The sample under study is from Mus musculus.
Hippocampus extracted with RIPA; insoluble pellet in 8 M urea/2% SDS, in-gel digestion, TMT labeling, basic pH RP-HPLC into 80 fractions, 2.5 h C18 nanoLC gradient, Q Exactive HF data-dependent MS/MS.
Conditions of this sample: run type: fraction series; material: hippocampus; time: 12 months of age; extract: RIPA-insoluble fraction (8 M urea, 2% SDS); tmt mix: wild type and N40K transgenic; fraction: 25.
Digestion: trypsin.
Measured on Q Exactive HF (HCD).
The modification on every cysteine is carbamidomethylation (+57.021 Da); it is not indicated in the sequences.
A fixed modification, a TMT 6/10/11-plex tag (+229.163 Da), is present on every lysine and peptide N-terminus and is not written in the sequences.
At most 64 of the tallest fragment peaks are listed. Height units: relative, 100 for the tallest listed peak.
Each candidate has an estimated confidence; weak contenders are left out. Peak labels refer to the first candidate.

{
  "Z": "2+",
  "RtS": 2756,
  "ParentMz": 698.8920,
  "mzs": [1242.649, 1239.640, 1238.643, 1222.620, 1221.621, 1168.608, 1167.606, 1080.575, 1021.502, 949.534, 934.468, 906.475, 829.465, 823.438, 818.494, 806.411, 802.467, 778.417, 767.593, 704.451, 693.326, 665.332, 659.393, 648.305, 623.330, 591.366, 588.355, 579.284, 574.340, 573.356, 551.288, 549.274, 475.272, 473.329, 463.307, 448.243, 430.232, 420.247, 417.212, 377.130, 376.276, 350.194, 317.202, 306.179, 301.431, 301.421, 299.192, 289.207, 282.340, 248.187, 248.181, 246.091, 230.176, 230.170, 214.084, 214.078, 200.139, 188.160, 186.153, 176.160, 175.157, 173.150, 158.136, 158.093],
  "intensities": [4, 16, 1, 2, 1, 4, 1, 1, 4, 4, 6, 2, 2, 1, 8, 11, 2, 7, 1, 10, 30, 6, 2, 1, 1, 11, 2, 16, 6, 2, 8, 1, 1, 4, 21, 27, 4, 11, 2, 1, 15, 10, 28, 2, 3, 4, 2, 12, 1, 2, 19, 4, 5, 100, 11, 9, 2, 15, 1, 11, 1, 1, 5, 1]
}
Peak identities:
y1	376.276
y2	463.307
y3	591.366
y4	704.451
y5	818.494
y6	949.534
y6^2+	475.272
y7	1080.575
b1	317.202
b2	448.243
b3	579.284
b4	693.326
b5	806.411
b6	934.468
b7	1021.502
y3-18	573.356
y3-17	574.340
b2-18	430.232
a1	289.207
a2	420.247
a3	551.288
a4	665.332
a5	778.417
a6	906.475
int. MN	246.091
int. MMN	377.130
whole tag	230.170
Proposed peptide: SMMNLQSK
Estimated confidence: 0.99
Mods: only the fixed ones
Theoretical neutral mass: 1395.7620 Da
Share of listed intensity explained: 70%
Cleavages seen: 7 of 7
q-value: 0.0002
Neutral mass: 1395.769 Da
Stretches of unproven order: none